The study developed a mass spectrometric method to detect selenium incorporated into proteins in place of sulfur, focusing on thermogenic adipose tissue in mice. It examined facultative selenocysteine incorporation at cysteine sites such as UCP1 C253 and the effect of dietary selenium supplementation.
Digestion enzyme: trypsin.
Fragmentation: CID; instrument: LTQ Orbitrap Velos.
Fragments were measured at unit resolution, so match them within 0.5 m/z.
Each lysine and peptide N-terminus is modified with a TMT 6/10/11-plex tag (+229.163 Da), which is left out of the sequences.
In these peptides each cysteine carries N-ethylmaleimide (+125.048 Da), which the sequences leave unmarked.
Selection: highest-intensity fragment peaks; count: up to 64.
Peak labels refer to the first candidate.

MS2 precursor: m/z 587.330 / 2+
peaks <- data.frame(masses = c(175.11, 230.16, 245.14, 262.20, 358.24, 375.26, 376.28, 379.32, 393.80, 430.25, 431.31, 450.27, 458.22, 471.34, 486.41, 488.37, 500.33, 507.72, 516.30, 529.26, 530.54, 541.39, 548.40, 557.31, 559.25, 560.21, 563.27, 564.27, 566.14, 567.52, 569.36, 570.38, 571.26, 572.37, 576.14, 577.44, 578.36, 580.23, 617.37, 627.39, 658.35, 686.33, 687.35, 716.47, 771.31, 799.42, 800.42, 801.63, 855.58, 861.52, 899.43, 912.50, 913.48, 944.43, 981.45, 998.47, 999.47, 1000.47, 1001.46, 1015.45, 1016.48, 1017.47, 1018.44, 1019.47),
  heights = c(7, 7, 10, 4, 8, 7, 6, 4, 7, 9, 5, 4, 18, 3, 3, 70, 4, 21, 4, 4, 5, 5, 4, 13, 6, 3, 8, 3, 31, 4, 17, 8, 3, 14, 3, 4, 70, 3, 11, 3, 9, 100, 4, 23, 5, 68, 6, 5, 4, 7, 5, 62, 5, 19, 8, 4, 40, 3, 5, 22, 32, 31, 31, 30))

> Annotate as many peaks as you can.
175.11: y1; 262.20: y2; 375.26: y3; 488.37: y4; 617.37: y5; 716.47: y6; 458.22: b1; 557.31: b2; 686.33: b3; 799.42: b4; 912.50: b5; 999.47: b6; 358.24: y3-NH3; 471.34: y4-NH3; 981.45: b6-H2O; 430.25: a1; 529.26: a2; 658.35: a3; 245.14: y2-NH3 or y4++; 578.36: prec-H2O++; 687.35: b3 13C; 800.42: b4 13C; 913.48: b5 13C; 1000.47: b6 13C

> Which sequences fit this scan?
CVEILSR
Probability correct: 99%

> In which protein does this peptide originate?
2-hydroxyacyl-CoA lyase 2 (Ilvbl, Q8BU33), residues 276 to 282.

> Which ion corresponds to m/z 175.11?
It is y1 at m/z 175.11: the last residue (R), charge 1+.

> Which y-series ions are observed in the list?
y1, y2, y3, y4, y5 and y6.

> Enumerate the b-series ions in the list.
b1, b2, b3, b4, b5 and b6.